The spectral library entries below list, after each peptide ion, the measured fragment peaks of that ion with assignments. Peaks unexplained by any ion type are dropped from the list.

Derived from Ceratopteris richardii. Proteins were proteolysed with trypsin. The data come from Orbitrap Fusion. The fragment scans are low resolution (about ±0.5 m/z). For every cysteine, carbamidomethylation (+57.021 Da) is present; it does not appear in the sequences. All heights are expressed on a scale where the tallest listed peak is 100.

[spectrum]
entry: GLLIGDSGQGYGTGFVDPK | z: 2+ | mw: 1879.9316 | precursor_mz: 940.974
| Peak m/z | Rel. Int. | annotation |
| :--- | :--- | :--- |
| 1484.3 | 100 | y15 |
| 820.3 | 89 | y8 |
| 799.1 | 82 | y16^2 |
| 662.2 | 60 | y6 |
| 1040.3 | 60 | y10 |
| 1523.5 | 54 | b16+i |
| 1201.3 | 51 | b13-18 |
| 1522.5 | 48 | b16 |
| 855.8 | 39 | y17^2 |
| 1061.3 | 37 | b11 |
| 1485.3 | 37 | y15+i |
| 983.2 | 34 | y9 |
| 663.2 | 30 | y6+i |
| 1062.3 | 29 | b11+i |
| 898.2 | 28 | b10 |
| 1219.4 | 28 | b13 |
Reliability: secure, 99%

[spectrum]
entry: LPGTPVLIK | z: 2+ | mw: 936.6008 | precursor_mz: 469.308
| Peak m/z | Rel. Int. | annotation |
| :--- | :--- | :--- |
| 412.9 | 100 | y8^2 |
| 459.9 | 85 | parent-18^2 |
| 727.4 | 26 | y7 |
| 403.9 | 13 | y8-18^2 |
| 327.2 | 12 | y6-18^2 or y6-17^2 |
| 569.3 | 8 | y5 |
| 728.5 | 8 | y7+i |
| 824.5 | 7 | y8 |
| 369.2 | 5 | b4 |
| 211.1 | 3 | b2 |
| 183.1 | 3 | a2 |
| 825.6 | 3 | y8+i |
| 678.4 | 2 | b7 |
| 791.4 | 2 | b8 |
| 570.4 | 2 | y5+i |
| 260.2 | 1 | y2 |
Reliability: secure, 98%